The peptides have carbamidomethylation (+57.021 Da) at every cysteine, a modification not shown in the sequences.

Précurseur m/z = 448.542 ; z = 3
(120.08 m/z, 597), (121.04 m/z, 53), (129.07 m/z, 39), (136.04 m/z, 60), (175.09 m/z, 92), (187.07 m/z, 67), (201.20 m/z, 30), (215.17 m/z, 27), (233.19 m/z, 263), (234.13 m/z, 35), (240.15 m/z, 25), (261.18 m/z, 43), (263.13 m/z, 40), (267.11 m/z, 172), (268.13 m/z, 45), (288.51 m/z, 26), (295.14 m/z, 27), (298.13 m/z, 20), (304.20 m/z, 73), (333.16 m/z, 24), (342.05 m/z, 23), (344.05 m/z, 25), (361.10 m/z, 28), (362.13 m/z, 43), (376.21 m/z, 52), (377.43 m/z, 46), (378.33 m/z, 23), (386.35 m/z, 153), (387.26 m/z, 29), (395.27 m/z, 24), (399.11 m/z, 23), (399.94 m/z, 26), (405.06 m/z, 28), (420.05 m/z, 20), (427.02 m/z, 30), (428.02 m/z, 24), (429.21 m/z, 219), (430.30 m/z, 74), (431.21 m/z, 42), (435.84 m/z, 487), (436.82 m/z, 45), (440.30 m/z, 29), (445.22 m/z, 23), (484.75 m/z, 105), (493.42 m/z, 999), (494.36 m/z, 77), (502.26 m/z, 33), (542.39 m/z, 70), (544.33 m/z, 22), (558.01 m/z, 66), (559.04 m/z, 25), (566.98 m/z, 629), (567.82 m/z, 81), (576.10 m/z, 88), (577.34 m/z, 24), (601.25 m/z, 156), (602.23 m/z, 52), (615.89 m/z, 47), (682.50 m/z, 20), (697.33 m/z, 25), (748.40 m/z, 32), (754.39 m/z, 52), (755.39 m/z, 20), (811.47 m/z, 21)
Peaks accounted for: {"493.42": "y9-H3PO4²⁺", "566.98": "y10-H3PO4²⁺", "120.08": "imm. F", "233.19": "a2", "267.11": "b5²⁺", "386.35": "y7-H3PO4²⁺", "484.75": "y8²⁺", "175.09": "y1", "304.20": "y2", "542.39": "y9²⁺", "376.21": "b3", "615.89": "y10²⁺", "261.18": "b2"}
Best match: LFDVGGQRS[Phospho]ER - 0.99
Intensity explained: 56%

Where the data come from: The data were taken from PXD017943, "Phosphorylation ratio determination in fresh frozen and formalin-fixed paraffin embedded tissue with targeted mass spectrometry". Organism(s): Homo sapiens. The sample: material: fresh frozen brain tissue; clinical group: normal brain. Spectra were acquired on Orbitrap Fusion Lumos. Fragment tolerance: 0.5 m/z.